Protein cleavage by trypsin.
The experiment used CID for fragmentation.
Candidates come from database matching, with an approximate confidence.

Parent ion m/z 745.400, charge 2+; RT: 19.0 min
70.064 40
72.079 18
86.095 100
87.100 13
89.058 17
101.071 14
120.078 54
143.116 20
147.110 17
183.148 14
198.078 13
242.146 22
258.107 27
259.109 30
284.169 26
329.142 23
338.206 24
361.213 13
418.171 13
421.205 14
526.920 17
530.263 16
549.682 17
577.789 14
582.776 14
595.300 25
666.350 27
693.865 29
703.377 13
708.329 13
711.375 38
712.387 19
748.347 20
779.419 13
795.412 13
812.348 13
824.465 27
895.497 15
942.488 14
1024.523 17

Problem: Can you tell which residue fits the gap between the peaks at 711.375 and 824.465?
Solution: Here the gap is 113.090, a match for leucine or isoleucine (L/I) with its residue mass of 113.084.

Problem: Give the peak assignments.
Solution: 147.11 y1+ +K, 284.17 y2+ +H, 711.38 y6+, 824.47 y7+ +L, 895.50 y8+ +A, 1024.52 y9+ +E, 338.21 b3+ +[Gln->pyro-Glu]-QLL, 595.30 b5+ +QE, 666.35 b6+ +A, 779.42 b7+ +L, 329.14 internal-QEA, 86.10 imm. L/I, 101.07 imm. Q

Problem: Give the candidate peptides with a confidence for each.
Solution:
#1 [Gln->pyro-Glu]-QLLQEALAQDLHK 0.99

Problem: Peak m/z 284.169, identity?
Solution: What appears at m/z 284.169 is y2+, namely the last 2 residues (HK), charge 1+.

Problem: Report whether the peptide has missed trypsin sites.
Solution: The peptide contains none.

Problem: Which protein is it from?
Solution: Aldehyde dehydrogenase (A0A480J2W5), residues 42 to 54 (other genes whose proteins hold it: 16).

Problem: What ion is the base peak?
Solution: The signal at m/z 86.095 corresponds to imm. L/I, namely the immonium ion of leucine or isoleucine.